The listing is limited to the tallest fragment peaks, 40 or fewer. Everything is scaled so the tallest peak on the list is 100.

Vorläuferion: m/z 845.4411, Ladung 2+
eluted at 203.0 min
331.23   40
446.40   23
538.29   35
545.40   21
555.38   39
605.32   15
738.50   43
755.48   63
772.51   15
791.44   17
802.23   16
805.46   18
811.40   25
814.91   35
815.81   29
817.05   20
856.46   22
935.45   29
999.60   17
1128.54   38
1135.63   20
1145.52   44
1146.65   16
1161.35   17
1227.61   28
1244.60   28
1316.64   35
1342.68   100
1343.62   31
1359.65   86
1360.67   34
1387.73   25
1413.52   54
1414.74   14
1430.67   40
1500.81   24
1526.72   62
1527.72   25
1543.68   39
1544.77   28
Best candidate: [Carbamyl]-RQVQSLTC[Carbamidomethyl]EVDALK
Conf.: 60%
Precursor neutral mass: 1688.868 Da
Interpreted peaks:
331.23   40 = y3
446.40   23 = y4
538.29   35 = b4-NH3
545.40   21 = y5
555.38   39 = b4
605.32   15 = unassigned
738.50   43 = unassigned
755.48   63 = b6
772.51   15 = b13++
791.44   17 = unassigned
802.23   16 = unassigned
805.46   18 = unassigned
811.40   25 = unassigned
814.91   35 = unassigned
815.81   29 = unassigned
817.05   20 = unassigned
856.46   22 = b7
935.45   29 = y8
999.60   17 = unassigned
1128.54   38 = b9-NH3
1135.63   20 = y10
1145.52   44 = b9
1146.65   16 = b9 iso1
1161.35   17 = unassigned
1227.61   28 = b10-NH3
1244.60   28 = b10
1316.64   35 = unassigned
1342.68   100 = unassigned
1343.62   31 = unassigned
1359.65   86 = b11
1360.67   34 = b11 iso1
1387.73   25 = unassigned
1413.52   54 = unassigned
1414.74   14 = unassigned
1430.67   40 = b12
1500.81   24 = unassigned
1526.72   62 = b13-NH3
1527.72   25 = b13-NH3 iso1
1543.68   39 = b13
1544.77   28 = b13 iso1

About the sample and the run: The sample comes from Homo sapiens. Sample conditions: material: testis decellularized extracellular matrix; clinical group: idiopathic non-obstructive azoospermia; extract: urea/thiourea/CHAPS/Zwittergent solubilized ECM proteins, tryptic FASP digest. Protein digestion was performed with trypsin. Spectrometer: LTQ Orbitrap. The fragment scans are low resolution (about ±0.5 m/z).